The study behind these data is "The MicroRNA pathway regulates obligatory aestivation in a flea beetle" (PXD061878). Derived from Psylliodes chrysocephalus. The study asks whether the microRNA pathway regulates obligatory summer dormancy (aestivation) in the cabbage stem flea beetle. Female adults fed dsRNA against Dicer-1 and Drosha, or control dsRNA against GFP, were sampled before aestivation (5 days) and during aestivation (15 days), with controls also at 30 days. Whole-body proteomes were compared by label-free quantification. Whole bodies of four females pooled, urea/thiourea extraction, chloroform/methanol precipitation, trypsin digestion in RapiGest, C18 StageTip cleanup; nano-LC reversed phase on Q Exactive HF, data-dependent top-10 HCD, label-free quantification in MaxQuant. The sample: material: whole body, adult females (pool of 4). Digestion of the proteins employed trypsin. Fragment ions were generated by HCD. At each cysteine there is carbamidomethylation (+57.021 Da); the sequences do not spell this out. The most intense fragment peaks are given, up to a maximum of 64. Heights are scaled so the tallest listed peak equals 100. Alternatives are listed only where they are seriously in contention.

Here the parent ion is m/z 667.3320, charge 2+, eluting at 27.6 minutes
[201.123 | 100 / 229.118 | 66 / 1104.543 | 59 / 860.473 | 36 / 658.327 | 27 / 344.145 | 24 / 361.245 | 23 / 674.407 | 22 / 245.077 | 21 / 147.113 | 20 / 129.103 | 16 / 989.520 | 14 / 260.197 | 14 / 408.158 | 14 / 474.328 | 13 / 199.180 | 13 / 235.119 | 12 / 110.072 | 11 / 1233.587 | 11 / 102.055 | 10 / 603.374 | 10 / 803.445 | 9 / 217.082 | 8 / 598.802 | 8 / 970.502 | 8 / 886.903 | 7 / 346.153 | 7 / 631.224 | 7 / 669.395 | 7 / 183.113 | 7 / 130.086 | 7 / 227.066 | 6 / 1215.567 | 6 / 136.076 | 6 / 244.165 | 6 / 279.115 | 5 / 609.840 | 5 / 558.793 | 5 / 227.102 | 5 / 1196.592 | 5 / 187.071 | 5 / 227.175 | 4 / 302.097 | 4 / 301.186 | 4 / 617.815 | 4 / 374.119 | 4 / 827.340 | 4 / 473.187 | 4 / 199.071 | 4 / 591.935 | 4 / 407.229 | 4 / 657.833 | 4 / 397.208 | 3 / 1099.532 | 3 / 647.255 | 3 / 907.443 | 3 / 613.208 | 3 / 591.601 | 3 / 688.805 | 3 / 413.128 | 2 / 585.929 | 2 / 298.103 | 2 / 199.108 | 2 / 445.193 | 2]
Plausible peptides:
1. HPEWN(deam)GPTLGPK (prob. 0.98)
Modifications: deamidation on N5
Theoretical neutral mass: 1332.6463 Da
Precursor error: +2.4 ppm
Matched intensity: 21%
Bonds covered: 7 of 11
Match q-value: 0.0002
Species: Psylliodes chrysocephalus
Interpreted peaks:
ion	m/z
E immonium	102.055
H immonium	110.072
y1-H2O	129.103
y1-NH3	130.086
y1	147.113
b2	235.119
y2	244.165
y3	301.186
b3-H2O	346.153
y11++	598.802
b5-H2O	647.255
prec-H2O++	658.327
y7	669.395
y9	970.502
y10	1099.532
y11	1196.592